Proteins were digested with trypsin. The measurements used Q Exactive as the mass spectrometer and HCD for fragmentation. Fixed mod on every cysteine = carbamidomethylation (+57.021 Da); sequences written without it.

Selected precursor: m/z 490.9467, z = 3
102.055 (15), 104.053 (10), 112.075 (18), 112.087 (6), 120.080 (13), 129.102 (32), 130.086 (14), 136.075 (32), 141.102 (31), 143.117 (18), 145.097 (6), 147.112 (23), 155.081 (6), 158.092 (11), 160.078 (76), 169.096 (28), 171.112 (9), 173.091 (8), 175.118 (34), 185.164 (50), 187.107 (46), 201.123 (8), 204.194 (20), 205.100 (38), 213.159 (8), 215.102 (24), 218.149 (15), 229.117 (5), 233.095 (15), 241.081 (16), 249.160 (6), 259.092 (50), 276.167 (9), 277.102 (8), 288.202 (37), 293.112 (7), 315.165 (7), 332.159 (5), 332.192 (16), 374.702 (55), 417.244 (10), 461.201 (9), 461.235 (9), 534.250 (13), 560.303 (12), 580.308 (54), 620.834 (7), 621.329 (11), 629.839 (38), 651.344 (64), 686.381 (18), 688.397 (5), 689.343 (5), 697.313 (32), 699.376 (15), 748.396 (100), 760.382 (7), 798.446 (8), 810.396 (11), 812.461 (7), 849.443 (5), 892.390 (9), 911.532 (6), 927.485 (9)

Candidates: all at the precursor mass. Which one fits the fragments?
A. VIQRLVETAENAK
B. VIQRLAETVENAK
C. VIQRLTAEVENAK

VIQRLTAEVENAK, option C.

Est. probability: 99%
Interpreted peaks:
102.055 E immonium
112.087 R-NH3 immonium
129.102 y1-H2O
130.086 y1-NH3
147.112 y1
185.164 a2
201.123 y2-NH3
213.159 b2
218.149 y2
249.160 b4²⁺
315.165 y3-NH3
332.192 y3
461.235 y4
560.303 y5
620.834 y11-H2O²⁺
621.329 y11-NH3²⁺
629.839 y11²⁺
686.381 y12²⁺
689.343 y6
760.382 y7
911.532 b8